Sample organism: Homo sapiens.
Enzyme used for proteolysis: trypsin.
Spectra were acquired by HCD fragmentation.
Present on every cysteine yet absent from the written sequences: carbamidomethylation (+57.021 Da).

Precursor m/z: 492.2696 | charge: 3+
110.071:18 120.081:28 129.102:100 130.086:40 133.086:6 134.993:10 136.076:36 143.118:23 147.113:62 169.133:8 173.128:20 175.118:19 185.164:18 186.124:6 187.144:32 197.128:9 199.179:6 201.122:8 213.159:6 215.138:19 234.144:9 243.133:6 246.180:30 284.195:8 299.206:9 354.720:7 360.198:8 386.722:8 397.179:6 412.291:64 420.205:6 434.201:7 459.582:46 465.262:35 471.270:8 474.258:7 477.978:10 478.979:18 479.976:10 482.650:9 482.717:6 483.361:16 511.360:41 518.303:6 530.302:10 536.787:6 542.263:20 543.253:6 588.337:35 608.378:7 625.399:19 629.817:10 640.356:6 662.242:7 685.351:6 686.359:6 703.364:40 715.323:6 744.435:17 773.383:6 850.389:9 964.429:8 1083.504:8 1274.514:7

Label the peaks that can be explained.
y1 +K	147.113
y2 +V	246.180
y5 +DNI	588.337
y6 +D	703.364
y7 +M[+15.9949]	850.389
y8 +N	964.429
y8 2+	482.717
b2 +KG	186.124
b3 +I	299.206
b4 +L	412.291
b5 +V	511.360
b6 +N	625.399
b7 2+ +M[+15.9949]	386.722
y1-H2O	129.102
y1-NH3	130.086
y6-H2O	685.351
b6-NH3	608.378
a5	483.361
int. GIL	284.195

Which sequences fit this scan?
1) KGILVNM[+15.9949]DDNIVK	0.99